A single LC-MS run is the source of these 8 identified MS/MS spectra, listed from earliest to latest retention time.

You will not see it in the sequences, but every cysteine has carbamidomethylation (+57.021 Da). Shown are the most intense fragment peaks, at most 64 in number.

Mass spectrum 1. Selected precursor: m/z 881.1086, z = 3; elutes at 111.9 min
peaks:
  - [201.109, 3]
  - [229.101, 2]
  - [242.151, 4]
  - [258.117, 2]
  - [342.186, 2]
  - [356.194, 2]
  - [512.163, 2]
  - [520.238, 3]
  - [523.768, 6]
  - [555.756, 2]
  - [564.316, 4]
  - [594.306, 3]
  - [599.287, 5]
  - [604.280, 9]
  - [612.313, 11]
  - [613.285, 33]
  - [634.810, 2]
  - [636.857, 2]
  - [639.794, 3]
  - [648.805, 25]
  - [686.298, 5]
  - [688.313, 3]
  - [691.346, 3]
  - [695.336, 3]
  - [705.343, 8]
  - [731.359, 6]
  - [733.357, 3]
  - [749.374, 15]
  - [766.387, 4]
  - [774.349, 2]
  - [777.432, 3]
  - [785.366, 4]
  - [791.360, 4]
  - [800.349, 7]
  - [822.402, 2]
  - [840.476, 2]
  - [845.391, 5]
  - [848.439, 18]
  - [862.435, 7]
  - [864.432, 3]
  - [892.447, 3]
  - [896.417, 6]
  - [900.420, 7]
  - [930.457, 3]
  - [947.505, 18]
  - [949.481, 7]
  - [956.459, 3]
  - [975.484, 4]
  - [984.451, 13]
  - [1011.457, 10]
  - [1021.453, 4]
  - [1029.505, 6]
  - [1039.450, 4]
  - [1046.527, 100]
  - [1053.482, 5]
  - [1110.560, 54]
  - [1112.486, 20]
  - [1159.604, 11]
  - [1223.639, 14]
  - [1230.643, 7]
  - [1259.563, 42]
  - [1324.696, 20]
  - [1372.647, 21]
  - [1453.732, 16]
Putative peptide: LQNAEGVAYNQETIYVVHHGAGATV, highly likely, 90%
Mods: none; Chemical formula: C116H177N33O38; Calculated monoisotopic mass: 2640.2932 Da; Matched intensity: 36%; Protein match: carbonic anhydrase (BN1205_074410, B9QB84)
Assigned peaks:
- y7, 612.313
- y8, 749.374
- y9, 848.439
- y10, 947.505
- y11, 1110.560
- y12, 1223.639
- y13, 1324.696
- y14, 1453.732
- b2, 242.151
- b3, 356.194
- b6, 613.285
- y7-H2O, 594.306
- y8-H2O, 731.359
- y18-H2O^2, 956.459
- b7-NH3, 695.336
- b8-NH3, 766.387

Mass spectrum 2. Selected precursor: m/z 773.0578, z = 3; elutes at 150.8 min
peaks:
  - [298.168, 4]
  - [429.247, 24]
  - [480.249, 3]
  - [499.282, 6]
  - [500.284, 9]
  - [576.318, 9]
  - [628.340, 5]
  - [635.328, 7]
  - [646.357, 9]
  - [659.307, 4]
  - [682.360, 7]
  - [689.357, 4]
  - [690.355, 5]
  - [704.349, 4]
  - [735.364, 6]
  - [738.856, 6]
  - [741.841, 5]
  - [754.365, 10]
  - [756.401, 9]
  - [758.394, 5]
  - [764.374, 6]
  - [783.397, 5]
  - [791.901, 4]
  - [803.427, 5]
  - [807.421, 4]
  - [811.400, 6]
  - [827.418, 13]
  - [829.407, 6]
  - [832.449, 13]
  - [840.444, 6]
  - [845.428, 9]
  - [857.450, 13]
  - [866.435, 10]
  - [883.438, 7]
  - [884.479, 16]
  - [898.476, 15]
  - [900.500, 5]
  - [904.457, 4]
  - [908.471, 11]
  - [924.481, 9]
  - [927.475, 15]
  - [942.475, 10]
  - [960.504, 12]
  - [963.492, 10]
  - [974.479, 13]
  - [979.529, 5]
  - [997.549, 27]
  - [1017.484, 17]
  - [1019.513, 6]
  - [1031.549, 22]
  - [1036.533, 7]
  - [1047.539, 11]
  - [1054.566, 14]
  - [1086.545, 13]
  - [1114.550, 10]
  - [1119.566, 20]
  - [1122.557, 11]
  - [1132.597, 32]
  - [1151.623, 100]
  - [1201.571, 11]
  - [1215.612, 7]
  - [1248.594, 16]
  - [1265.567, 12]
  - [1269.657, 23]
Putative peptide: FSSAASLANAQHTAQSVTAAVER, highly likely, 90%
Mods: none; Chemical formula: C97H157N31O35; Calculated monoisotopic mass: 2316.1458 Da; Matched intensity: 24%; Protein match: NADPH--hemoprotein reductase (BN1205_070320, B9PQP5)
Assigned peaks:
- y6, 646.357
- y8, 832.449
- y9, 960.504
- y10, 1031.549
- y11, 1132.597
- y12, 1269.657
- y12^2, 635.328
- y15^2, 791.901
- y16^2, 827.418
- y18^2, 927.475
- b8, 735.364
- y6-H2O, 628.340
- y13-H2O^2, 690.355
- y15-NH3^2, 783.397

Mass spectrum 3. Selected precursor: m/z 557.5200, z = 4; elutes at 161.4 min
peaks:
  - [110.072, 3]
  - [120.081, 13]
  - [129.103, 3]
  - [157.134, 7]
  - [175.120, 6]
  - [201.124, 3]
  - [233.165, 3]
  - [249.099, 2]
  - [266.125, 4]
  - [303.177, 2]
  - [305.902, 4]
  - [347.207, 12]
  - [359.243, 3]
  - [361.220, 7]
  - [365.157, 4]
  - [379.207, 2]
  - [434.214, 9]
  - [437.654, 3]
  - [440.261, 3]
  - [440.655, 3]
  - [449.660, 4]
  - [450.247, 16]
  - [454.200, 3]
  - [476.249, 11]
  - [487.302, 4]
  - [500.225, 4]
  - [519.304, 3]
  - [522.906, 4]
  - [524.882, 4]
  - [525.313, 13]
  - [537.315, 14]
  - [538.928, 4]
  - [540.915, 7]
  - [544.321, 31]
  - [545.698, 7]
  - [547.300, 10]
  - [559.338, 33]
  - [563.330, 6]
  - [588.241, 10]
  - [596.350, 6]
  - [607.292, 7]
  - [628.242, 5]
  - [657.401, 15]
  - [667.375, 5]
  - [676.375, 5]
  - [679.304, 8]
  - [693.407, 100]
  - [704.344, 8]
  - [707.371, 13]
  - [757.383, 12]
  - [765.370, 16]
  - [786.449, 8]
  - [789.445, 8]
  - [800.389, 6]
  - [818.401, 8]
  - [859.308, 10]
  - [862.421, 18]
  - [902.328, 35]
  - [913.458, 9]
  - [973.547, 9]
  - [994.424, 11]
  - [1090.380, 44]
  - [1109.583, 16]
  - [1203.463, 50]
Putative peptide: ACNQHCFDGLFALPAHQLK, highly likely, 90%
Mods: only the fixed ones; Chemical formula: C98H147N29O27S2; Calculated monoisotopic mass: 2226.0463 Da; Matched intensity: 41%; Protein match: Exportin, putative (BN1205_002330, B9QCZ2)
Assigned peaks:
- y4, 525.313
- y5, 596.350
- y6, 693.407
- y6^2, 347.207
- b9, 1090.380
- b9^2, 545.698
- b10, 1203.463
- y1-H2O, 129.103
- y6-NH3, 676.375
- HQL internal, 379.207
- PAHQ internal, 434.214
- AHQL internal, 450.247
- PAHQL internal, 547.300
- immonium H, 110.072
- immonium F, 120.081

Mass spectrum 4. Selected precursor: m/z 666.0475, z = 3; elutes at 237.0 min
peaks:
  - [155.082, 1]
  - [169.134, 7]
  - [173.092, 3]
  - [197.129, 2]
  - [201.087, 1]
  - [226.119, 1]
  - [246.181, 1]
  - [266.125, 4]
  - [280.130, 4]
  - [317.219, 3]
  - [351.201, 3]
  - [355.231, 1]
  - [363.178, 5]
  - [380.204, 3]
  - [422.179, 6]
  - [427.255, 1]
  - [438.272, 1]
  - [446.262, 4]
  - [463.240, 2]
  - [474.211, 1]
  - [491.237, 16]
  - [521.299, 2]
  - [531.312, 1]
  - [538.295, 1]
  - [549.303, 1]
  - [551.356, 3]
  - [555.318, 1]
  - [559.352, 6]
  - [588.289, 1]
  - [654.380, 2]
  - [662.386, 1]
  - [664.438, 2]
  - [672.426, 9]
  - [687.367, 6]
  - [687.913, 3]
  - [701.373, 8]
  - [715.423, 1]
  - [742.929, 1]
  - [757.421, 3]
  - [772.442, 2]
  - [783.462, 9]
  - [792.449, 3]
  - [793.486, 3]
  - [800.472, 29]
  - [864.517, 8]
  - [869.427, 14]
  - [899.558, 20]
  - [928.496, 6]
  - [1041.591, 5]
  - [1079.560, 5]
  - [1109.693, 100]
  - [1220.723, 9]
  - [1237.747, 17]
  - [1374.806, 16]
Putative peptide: EAPVPQHQPLVQLLEAVK, almost certain, 99%
Mods: none; Chemical formula: C91H150N24O26; Calculated monoisotopic mass: 1995.1153 Da; Matched intensity: 82%
Assigned peaks:
- y2, 246.181
- y3, 317.219
- y4, 446.262
- y5, 559.352
- y6, 672.426
- y7, 800.472
- y8, 899.558
- y10, 1109.693
- y11, 1237.747
- y12, 1374.806
- y12^2, 687.913
- b2, 201.087
- y7-NH3, 783.462
- y11-NH3, 1220.723
- y13-H2O^2, 742.929
- b3-H2O, 280.130
- b8-H2O, 869.427
- b10-H2O, 1079.560
- a2, 173.092
- PV-CO internal, 169.134
- PV internal, 197.129
- PQ internal, 226.119
- QH internal, 266.125
- PQH internal, 363.178
- LLEA internal, 427.255
- QPLV internal, 438.272
- PQHQ internal, 491.237
- PLVQL internal, 551.356
- PQHQP internal, 588.289
- PLVQLL internal, 664.438
- PQHQPL internal, 701.373

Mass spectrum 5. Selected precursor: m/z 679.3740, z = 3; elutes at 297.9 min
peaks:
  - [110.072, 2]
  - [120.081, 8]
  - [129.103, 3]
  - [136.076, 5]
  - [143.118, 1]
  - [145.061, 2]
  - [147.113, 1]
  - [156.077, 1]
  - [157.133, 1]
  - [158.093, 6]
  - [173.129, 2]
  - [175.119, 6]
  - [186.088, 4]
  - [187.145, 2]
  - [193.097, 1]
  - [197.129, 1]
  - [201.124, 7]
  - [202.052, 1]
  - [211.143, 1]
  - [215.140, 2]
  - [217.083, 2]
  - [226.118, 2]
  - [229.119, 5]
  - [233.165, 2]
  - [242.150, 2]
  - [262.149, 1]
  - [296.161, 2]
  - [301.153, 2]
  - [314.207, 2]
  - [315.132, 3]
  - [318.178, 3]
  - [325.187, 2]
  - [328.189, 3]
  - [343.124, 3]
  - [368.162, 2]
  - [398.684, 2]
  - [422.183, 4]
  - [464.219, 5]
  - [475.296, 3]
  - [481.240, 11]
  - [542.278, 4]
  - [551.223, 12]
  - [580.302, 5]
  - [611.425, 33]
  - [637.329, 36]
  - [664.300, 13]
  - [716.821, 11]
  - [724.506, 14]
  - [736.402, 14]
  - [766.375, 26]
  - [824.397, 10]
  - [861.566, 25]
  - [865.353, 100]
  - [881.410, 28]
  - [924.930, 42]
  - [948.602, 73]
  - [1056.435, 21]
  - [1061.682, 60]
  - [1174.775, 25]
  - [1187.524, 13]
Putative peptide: SGDTEGDSLLLSHLPLLLR, highly likely, 90%
Mods: none; Chemical formula: C89H150N24O30; Calculated monoisotopic mass: 2035.0950 Da; Matched intensity: 37%
Assigned peaks:
- y1, 175.119
- y5, 611.425
- y6, 724.506
- y7, 861.566
- y8, 948.602
- y9, 1061.682
- y10, 1174.775
- b2, 145.061
- y1-NH3, 158.093
- b4-H2O, 343.124
- SLL internal, 314.207
- immonium H, 110.072

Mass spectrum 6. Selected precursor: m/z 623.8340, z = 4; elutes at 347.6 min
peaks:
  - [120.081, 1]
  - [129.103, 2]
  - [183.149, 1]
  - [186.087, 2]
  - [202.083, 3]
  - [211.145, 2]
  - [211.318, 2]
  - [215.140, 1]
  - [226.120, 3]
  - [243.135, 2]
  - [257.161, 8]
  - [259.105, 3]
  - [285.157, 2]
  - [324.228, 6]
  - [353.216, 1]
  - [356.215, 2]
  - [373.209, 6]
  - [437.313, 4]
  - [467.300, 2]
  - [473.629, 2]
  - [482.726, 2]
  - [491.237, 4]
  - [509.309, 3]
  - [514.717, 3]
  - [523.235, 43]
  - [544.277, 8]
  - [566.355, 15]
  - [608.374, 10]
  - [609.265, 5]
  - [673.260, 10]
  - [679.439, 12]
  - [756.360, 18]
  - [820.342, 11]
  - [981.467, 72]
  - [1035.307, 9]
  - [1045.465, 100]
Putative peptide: AGGVPLLIELINSGLPQM(+15.99)EGNPEK, highly likely, 90%
Mods: oxidation on M18; Chemical formula: C109H182N28O36S; Calculated monoisotopic mass: 2491.2992 Da; Matched intensity: 92%
Assigned peaks:
- y3, 373.209
- y5, 544.277
- y7, 820.342
- y9, 1045.465
- y9^2, 523.235
- b3, 186.087
- b4, 285.157
- b7, 608.374
- y1-H2O, 129.103
- y9-CH4SO, 981.467
- y9-CH4SO^2, 491.237
- y9-NH3^2, 514.717
- y14-H2O^2, 756.360
- a4, 257.161
- PL-CO internal, 183.149
- NS internal, 202.083
- PL internal, 211.145
- IE-CO internal, 215.140
- PQ internal, 226.120
- IE internal, 243.135
- NSG internal, 259.105
- PLL internal, 324.228
- PLLI internal, 437.313
- PLLIE internal, 566.355
- PQM(+15.99)EGN internal, 673.260
- PLLIEL internal, 679.439

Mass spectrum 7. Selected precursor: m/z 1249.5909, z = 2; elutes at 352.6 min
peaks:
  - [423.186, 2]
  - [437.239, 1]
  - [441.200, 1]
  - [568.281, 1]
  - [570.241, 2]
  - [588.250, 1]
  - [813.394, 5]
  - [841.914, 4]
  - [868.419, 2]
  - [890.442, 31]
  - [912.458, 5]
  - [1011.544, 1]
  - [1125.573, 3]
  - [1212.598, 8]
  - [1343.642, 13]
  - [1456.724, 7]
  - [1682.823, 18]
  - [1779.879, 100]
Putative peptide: EEVTEMPPEIMSNVVSSMLYGR, highly likely, 90%
Mods: none; Chemical formula: C106H172N26O37S3; Calculated monoisotopic mass: 2497.1539 Da; Matched intensity: 98%
Assigned peaks:
- y7, 813.394
- y8, 912.458
- y10, 1125.573
- y11, 1212.598
- y12, 1343.642
- y13, 1456.724
- y15, 1682.823
- y15^2, 841.914
- y16, 1779.879
- y16^2, 890.442
- b5, 588.250
- b4-H2O, 441.200
- b5-H2O, 570.241
- PPEI internal, 437.239
- PPEIM internal, 568.281

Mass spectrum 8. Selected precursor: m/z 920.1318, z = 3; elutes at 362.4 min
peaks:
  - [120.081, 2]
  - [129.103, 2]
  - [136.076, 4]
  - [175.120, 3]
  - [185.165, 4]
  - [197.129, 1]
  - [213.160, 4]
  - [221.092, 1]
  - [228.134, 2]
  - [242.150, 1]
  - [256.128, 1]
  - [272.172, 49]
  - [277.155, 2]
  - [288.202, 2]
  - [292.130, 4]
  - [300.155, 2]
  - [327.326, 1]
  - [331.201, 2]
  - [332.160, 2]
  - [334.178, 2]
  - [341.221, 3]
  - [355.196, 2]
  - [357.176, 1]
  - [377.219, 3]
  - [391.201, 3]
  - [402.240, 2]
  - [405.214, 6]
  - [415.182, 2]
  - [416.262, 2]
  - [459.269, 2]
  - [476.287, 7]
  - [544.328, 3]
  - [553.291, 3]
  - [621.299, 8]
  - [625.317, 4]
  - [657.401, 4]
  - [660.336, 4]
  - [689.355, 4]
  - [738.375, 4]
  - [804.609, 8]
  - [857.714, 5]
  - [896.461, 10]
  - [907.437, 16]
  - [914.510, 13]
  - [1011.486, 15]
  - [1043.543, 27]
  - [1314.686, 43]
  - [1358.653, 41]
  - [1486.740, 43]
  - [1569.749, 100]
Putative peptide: VLAGYLGEDPASVQSFIDKFFSDPR, highly likely, 90%
Mods: none; Chemical formula: C127H188N30O39; Calculated monoisotopic mass: 2757.3650 Da; Matched intensity: 44%; Protein match: Fusaric acid resistance-like protein (BN1205_032610, V4Z9B7)
Assigned peaks:
- y1, 175.120
- y2, 272.172
- y5, 621.299
- y7, 896.461
- y8, 1011.486
- y11, 1358.653
- y12, 1486.740
- b2, 213.160
- b4, 341.221
- a2, 185.165
- LAG internal, 242.150
- PAS internal, 256.128
- AGY internal, 292.130
- LGE internal, 300.155
- GYL internal, 334.178
- PASV internal, 355.196
- DKF internal, 391.201
- LAGY internal, 405.214
- LGED internal, 415.182
- immonium F, 120.081
- immonium Y, 136.076

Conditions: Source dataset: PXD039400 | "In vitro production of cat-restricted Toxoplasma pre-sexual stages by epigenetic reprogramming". The study covers Homo sapiens and Toxoplasma gondii RH. Recorded for this sample: strain: RH AP2XII-1 mAID / AP2XI-2 mAID; material: infected human foreskin fibroblast cells; genotype: AP2XII-1 and AP2XI-2 conditional double knockdown (auxin-inducible degron); treatment: indole-3-acetic acid (AP2 depletion); time: 48 h; medium: DMEM with 10% fetal bovine serum. Proteolysis was carried out with trypsin. MS used: Q Exactive HF.